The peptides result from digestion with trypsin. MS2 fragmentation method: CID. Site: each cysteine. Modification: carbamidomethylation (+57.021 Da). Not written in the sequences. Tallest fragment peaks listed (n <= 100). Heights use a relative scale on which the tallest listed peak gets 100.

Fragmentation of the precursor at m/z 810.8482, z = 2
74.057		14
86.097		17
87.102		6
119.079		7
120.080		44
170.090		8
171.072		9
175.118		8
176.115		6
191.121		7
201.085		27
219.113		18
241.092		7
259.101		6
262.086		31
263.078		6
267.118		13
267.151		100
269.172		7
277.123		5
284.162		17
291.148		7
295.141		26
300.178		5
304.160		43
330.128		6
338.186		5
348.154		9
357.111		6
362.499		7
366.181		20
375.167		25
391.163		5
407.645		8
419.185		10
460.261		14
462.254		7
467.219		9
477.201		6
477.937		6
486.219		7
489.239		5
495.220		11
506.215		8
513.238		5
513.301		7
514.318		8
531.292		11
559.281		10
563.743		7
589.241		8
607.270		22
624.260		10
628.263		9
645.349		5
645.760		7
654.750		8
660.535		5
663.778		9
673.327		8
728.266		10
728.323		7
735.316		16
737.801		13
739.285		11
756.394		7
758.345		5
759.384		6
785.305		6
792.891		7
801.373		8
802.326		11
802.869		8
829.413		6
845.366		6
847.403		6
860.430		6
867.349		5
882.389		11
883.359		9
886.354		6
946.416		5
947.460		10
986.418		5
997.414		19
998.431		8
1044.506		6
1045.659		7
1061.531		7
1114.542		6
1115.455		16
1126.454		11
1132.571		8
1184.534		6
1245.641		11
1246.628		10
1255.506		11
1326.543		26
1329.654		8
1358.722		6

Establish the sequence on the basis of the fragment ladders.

The precursor, m/z 810.8482 with charge state 2+, has neutral mass 1619.682 Da.

Here is the y series, read from the C-terminus and starting from water plus a proton (19.018):
y1 175.118: +156.100 = R
y2 304.160: +129.042 = E
y3 419.185: +115.025 = D
y4 506.215: +87.030 = S
y5 607.270: +101.055 = T
y6 735.316: +128.046 = Q
y7 882.389: +147.073 = F
y8 997.414: +115.025 = D
y9 1126.454: +129.040 = E
y10 1255.506: +129.052 = E
y11 1326.543: +71.037 = A
Whole peptide (MH+) minus the last y ion: 294.15 = a mass that would fit F + F

Take a proton (1.007) as the start and read the b series from the N-terminus:
b2 295.141: +294.134 = a mass that would fit F + F
b3 366.181: +71.040 = A
b4 495.220: +129.039 = E
b5 624.260: +129.040 = E
b6 739.285: +115.025 = D
b7 886.354: +147.069 = F
b9 1115.455: +229.101 = a mass that would fit Q + T

Partial sequence: [294.134]AEEDFQTSDER.

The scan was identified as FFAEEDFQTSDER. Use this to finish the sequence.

294.134: FF, 294.137 by calculation
Peptide mass: 1619.674 Da (calculated).

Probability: 90%
Fragment annotation: [(120.080, "Imm-F"), (175.118, "y1"), (201.085, "internal AE"), (219.113, "internal FA"), (267.151, "a2"), (295.141, "b2"), (304.160, "y2"), (330.128, "internal AEE"), (338.186, "a3"), (348.154, "internal FAE"), (366.181, "b3"), (419.185, "y3"), (477.201, "b4-H2O"), (495.220, "b4"), (506.215, "y4"), (563.743, "y9²⁺"), (607.270, "y5"), (624.260, "b5"), (628.263, "y10²⁺"), (663.778, "y11²⁺"), (735.316, "y6"), (739.285, "b6"), (802.326, "p-NH3²⁺"), (882.389, "y7"), (886.354, "b7"), (997.414, "y8"), (1115.455, "b9"), (1126.454, "y9"), (1255.506, "y10"), (1326.543, "y11")]